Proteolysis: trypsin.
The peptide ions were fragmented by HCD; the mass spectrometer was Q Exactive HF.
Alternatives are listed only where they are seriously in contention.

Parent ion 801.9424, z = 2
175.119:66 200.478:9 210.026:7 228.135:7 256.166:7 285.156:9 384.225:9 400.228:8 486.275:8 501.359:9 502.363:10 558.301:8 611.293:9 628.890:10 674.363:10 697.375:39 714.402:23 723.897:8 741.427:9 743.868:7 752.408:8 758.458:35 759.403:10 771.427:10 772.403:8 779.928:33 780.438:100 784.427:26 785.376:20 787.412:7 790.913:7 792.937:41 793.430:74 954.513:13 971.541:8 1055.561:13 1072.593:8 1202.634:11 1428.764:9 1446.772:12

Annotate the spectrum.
{"y1": 175.119, "internal VQ": 228.135, "b3": 256.166, "internal GVQ": 285.156, "b4": 384.225, "y10++": 486.275, "y13++": 674.363, "y7-NH3": 697.375, "y7": 714.402, "y14++": 723.897, "y15++": 752.408, "b8-H2O": 772.403, "p-H2O++": 792.937, "p-NH3++": 793.430, "y10-NH3": 954.513, "y10": 971.541, "y11-NH3": 1055.561, "y11": 1072.593, "y12-NH3": 1202.634, "b15": 1428.764}

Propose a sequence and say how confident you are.
VGVQFTGTVPGGATRR
Confidence in the match: near certain, 99%

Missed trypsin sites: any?
Total missed: 1 (after R15).

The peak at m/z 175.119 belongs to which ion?
The peak at m/z 175.119 is y1: the last residue (R), charge 1+.